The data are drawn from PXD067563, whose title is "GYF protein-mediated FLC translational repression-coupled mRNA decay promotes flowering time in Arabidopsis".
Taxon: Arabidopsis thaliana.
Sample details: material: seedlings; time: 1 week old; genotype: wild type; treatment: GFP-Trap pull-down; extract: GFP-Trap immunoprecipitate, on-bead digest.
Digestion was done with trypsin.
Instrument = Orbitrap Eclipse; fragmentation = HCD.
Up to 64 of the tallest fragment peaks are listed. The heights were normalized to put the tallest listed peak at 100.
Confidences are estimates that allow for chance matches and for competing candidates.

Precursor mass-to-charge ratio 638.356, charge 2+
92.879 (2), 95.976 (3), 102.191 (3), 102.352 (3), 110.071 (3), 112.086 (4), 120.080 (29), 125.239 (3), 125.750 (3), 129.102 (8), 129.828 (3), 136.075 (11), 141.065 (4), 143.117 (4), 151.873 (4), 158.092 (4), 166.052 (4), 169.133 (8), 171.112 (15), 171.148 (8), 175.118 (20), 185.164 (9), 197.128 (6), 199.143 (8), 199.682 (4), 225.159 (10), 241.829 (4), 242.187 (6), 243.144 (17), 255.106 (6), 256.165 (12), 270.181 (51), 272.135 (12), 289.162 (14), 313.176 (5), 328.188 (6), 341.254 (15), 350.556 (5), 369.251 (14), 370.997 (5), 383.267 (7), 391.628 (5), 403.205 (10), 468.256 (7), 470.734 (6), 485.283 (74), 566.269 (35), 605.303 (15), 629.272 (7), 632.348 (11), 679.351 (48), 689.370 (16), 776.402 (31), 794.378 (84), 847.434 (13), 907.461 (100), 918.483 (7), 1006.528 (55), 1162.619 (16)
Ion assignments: imm(R-NH3) 112.086, imm(Y) 136.075, a2 143.117, y1-NH3 158.092, b2 171.112, internal VV-CO 171.148, y1 175.118, internal VV 199.143, a3 242.187, internal GVV 256.165, b3 270.181, y2-NH3 272.135, y2 289.162, internal VLD 328.188, a4 341.254, b4 369.251, y3 403.205, y4 566.269, y5 679.351, y6 794.378, y7 907.461, y8 1006.528, y10 1162.619
Peptide matches:
* LGVVLDIYNNR: 99%
Matched intensity: 61%; Bond coverage: 10 of 10; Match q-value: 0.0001; Observed mass: 1274.697 Da; Order taken from the database: none